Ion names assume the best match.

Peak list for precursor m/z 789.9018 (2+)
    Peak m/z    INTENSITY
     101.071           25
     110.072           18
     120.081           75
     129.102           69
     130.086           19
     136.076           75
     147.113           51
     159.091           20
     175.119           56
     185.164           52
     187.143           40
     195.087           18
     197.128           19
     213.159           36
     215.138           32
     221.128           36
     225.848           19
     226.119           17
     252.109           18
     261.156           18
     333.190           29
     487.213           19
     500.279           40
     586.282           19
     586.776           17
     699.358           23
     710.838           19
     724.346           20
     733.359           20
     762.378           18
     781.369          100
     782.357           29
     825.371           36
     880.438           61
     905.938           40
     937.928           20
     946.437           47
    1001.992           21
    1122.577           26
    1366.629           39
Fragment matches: y1 +K 147.11, y2 +W 333.19, y5 +PYM 724.35, y6 +G 781.37, y7 +V 880.44, y8 +K[GG] 1122.58, y10 +DE 1366.63, y11(2+) +V 733.36, b2 +IV 213.16, b5 +DEK[GG] 699.36, y1-H2O 129.10, y1-NH3 130.09, a2 185.16, internal-DEK[GG] 487.21, internal-VDEK[GG] 586.28, imm(Y) 136.08, imm(W) 159.09
Assignment: IVDEK[GG]VGPYMWK, 0.99
Modifications: a diglycine remnant of ubiquitin on K5 | Molecular formula: C73H111N17O20S | Share of listed intensity explained: 50% | Cleavages seen: 8 of 11 | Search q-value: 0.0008 | Observed mass: 1577.789 Da | Residues the ladder does not order: D3-E4, P8-M10

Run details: The sample is from Arabidopsis thaliana. Arabidopsis seedlings carrying inducible VND7-VP16-GR, vector control, and seiv6 or seiv9 suppressor mutants were treated with dexamethasone or DMSO for 6 h. Ubiquitinated peptides were enriched and profiled to see how VND7 induction changes ubiquitination and how seiv mutations disturb it. Recorded for this sample: material: seedling; treatment: dexamethasone (DEX); dose: 10 uM; time: 6 h; medium: Murashige and Skoog medium; extract: ubiquitin remnant (K-ε-GG) peptide immunoprecipitation. For digestion, trypsin was used. Spectra were recorded on Q Exactive Plus using HCD fragmentation.